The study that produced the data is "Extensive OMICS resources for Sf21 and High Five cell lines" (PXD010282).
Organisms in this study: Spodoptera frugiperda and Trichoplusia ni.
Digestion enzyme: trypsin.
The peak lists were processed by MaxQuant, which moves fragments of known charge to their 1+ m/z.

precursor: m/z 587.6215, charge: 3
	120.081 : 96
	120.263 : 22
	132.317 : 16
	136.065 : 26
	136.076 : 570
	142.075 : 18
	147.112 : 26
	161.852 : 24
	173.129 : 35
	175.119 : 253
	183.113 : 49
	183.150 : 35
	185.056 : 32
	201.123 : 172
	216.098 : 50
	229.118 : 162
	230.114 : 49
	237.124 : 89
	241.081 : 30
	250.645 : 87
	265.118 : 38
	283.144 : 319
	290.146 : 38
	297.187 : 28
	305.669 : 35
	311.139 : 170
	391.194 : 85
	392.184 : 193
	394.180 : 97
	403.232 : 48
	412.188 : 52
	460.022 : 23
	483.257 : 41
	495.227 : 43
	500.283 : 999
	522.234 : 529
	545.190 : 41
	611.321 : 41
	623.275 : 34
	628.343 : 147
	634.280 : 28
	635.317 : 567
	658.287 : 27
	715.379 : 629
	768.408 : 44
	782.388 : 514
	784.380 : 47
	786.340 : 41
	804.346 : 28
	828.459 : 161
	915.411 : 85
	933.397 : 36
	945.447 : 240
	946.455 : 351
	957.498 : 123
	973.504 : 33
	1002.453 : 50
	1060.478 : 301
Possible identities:
- YFTYTQELSQPLDR: high, 99%
Mods: none
Theoretical neutral mass: 1759.8417 Da
Precursor error: +0.5 ppm
Backbone bonds with an ion: 10 of 13
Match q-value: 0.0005
Measured neutral mass: 1759.843 Da
Termini: one end was not made by the enzyme
Order not shown by the fragments: Y1-F2, Y4-Q6
Marked peaks: 500.283 [y4] | 715.379 [y6] | 136.076 [imm. Y] | 283.144 [a2] | 175.119 [y1] | 201.123 [internal LS] | 311.139 [b2] | 229.118 [internal LD] | 828.459 [y7] | 628.343 [y5] | 957.498 [y8] | 394.180 [b3-H2O] | 120.081 [imm. F] | 237.124 [internal TY-CO] | 250.645 [y4²⁺] | 412.188 [b3] | 216.098 [internal SQ] | 230.114 [internal TQ] | 183.113 [internal LS-H2O] | 403.232 [y3] | 786.340 [b6-H2O] | 483.257 [y4-NH3] | 611.321 [y5-NH3] | 265.118 [internal TY] | 290.146 [y2] | 933.397 [b7] | 173.129 [internal LS-CO] | 305.669 [y5-H2O²⁺] | 804.346 [b6] | 658.287 [b5-H2O]